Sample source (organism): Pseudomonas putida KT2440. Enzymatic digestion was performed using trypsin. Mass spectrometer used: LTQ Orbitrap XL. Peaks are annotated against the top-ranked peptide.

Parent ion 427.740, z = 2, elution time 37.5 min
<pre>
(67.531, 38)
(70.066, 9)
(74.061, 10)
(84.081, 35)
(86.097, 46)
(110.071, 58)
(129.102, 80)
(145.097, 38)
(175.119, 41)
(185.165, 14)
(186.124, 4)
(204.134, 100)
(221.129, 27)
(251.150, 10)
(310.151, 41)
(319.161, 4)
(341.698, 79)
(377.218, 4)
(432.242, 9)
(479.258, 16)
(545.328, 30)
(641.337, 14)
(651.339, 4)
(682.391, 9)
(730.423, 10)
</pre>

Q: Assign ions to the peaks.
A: y2 +GK 204.134, y3 +D 319.161, y4 +I 432.242, y5 +L 545.328, y6 +H 682.391, y6++ 341.698, y7++ +A 377.218, b3 +TAH 310.151, b6 +LID 651.339, y1-H2O 129.102, y2-H2O 186.124, a1 74.061, a2 145.097, int HL 251.150, int HLID 479.258, immonium K-NH3 84.081, immonium L/I 86.097, immonium H 110.071

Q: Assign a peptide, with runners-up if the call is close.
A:
- TAHLIDGK | 0.98

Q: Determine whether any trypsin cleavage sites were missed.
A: The peptide contains none.